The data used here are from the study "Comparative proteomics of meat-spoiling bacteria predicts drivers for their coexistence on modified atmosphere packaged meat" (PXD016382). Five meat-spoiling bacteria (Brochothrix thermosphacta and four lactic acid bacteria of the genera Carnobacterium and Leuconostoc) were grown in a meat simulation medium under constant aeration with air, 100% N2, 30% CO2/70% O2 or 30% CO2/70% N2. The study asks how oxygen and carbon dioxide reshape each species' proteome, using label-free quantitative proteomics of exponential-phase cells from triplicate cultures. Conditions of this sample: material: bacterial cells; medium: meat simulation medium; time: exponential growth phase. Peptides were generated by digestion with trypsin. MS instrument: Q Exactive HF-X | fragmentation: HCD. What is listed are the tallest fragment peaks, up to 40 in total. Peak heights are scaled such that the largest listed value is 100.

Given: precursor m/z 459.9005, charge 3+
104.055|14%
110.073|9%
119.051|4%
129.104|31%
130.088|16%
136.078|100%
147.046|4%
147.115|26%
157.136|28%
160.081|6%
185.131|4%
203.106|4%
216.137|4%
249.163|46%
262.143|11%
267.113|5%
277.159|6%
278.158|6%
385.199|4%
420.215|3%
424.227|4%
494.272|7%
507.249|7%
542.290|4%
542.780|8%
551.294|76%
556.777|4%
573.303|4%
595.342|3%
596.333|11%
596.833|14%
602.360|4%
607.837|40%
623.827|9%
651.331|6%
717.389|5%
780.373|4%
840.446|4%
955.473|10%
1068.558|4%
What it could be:
* MTEDNGKLDQVK - 0.90
Molecular formula: C56H96N16O22S
Monoisotopic mass: 1376.6606 Da
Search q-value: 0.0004
Observed mass: 1376.680 Da
Fragment annotation:
imm. M: 104.06
y1-NH3+: 130.09
y1+: 147.12
y10++: 573.30
y5+: 602.36
y11++: 623.83